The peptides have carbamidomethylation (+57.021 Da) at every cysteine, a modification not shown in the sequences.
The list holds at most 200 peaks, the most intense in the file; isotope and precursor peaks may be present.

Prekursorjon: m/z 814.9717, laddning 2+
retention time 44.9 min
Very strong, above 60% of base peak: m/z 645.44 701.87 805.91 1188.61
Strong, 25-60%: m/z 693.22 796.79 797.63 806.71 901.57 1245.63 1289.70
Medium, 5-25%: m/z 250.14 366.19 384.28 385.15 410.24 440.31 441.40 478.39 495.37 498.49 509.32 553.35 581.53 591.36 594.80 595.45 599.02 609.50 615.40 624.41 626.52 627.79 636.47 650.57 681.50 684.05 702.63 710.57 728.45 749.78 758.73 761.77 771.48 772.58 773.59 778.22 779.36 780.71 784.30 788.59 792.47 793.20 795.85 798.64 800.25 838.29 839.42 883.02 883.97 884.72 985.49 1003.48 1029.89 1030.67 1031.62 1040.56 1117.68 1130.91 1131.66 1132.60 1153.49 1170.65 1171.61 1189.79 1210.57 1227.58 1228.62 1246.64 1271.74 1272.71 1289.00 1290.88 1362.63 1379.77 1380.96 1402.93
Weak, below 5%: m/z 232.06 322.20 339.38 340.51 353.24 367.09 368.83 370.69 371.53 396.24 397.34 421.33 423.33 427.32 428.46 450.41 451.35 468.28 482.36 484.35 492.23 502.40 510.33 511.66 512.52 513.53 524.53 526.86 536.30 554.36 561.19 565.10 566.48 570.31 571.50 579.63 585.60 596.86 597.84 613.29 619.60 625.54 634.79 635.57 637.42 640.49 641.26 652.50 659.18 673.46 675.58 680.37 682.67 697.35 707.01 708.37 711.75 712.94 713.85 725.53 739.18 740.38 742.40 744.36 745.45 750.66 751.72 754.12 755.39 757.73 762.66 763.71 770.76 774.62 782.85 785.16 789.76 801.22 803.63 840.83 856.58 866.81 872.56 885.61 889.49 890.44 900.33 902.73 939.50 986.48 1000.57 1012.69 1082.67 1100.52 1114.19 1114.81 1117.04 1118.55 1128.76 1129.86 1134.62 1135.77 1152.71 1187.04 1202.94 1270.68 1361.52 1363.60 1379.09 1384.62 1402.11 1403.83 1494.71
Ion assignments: 701.87: y12++, 645.44: y11++, 805.91: precursor-H2O++, 1188.61: y10, 1289.70: y11, 901.57: y7, 693.22: y12-H2O++, 1245.63: b11, 773.59: y6, 1030.67: y8, 626.52: y5, 1131.66: y9, 1379.77: b12, 758.73: y13++, 594.80: y10++, 1228.62: b11-NH3, 1290.88: y11 M+1, 710.57: b7-H2O, 1189.79: y10 M+1, 384.28: y3, 250.14: y2, 1380.96: b12 M+1, 1003.48: b9, 1402.93: y12, 985.49: b9-H2O, 1271.74: y11-H2O, 1246.64: b11 M+1, 1170.65: y10-H2O, 1272.71: y11-H2O M+1, 609.50: y5-NH3, 1132.60: y9 M+1, 498.49: b5, 728.45: b7, 1031.62: y8 M+1, 1117.68: b10, 512.52: y4, 774.62: y6 M+1, 423.33: b4-H2O, 902.73: y7 M+1, 1118.55: b10 M+1, 856.58: b8, 1403.83: y12 M+1, 711.75: b7-H2O M+1
Peptide matches: {"LLITGTEQFNQK(+6)PK(+6)": 0.99}
PTMs: a heavy SILAC label on K12 and a heavy SILAC label on K14 | Elemental formula: C61[13C]12H121N19O22 | Theoretical neutral mass: 1627.9336 Da | Error: -2.9 ppm | Matched intensity: 49% | Bond coverage: 12 of 13 | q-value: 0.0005 | Residues the ladder does not order: P13-K14

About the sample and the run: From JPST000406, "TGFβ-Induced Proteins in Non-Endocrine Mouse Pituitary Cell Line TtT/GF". Sample origin: Mus musculus. Conditions of this sample: strain: TtT/GF; material: cultured cells; silac mix: vehicle (light) and TGFβ (heavy); fraction: fraction 23. Peptides were generated by digestion with trypsin. Mass spectrometer used: LTQ Orbitrap. The fragment scans are low resolution (about ±0.5 m/z).